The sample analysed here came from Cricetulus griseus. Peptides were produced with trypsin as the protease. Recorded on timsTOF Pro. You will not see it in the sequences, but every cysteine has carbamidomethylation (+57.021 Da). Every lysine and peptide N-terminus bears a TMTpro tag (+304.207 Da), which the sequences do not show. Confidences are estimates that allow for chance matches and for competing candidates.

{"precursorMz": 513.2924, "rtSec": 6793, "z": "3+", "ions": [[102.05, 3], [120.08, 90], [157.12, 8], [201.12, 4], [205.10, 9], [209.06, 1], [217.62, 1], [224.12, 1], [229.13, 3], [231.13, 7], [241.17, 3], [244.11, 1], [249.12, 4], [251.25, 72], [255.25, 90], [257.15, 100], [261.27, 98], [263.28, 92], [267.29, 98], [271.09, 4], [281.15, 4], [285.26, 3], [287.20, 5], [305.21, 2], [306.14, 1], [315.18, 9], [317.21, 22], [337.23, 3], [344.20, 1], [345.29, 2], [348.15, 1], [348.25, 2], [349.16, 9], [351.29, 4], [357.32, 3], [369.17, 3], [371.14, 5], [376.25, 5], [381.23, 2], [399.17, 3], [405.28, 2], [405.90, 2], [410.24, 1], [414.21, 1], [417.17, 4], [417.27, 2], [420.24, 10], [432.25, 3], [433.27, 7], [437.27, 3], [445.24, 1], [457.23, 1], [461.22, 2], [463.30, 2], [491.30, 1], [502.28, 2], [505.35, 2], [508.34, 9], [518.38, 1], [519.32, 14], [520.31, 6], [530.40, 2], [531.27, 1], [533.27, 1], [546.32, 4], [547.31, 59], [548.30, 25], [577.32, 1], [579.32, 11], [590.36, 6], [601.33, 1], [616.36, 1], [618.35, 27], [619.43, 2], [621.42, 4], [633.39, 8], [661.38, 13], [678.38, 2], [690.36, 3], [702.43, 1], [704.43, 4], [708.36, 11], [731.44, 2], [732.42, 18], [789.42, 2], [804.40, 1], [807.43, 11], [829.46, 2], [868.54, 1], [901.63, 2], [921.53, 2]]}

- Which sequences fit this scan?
  AGNAIVEFASVR - high, 99%

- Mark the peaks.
  120.08 = imm(F) | 547.31 = b3 | 618.35 = b4 | 519.32 = a3 | 579.32 = y5 | 708.36 = y6 | 807.43 = y7 | 433.27 = b2 | 590.36 = a4 | 376.25 = b1 | 102.05 = imm(E) | 432.25 = y4 | 690.36 = y6-H2O | 348.25 = a1 | 405.28 = a2 | 789.42 = y7-H2O | 731.44 = b5 | 305.21 = whole tag | 348.15 = int EFA | 601.33 = b4-NH3 | 306.14 = int FAS | 344.20 = y3-NH3

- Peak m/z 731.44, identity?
  m/z 731.44, ion b5, the first 5 residues (AGNAI), charge 1+.

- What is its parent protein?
  DnaJ homolog subfamily C member 17 (Dnajc17, G3HYR8), residues 214 to 225.

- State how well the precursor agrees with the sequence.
  Theory gives m/z 513.2934; the error is then -2.0 ppm.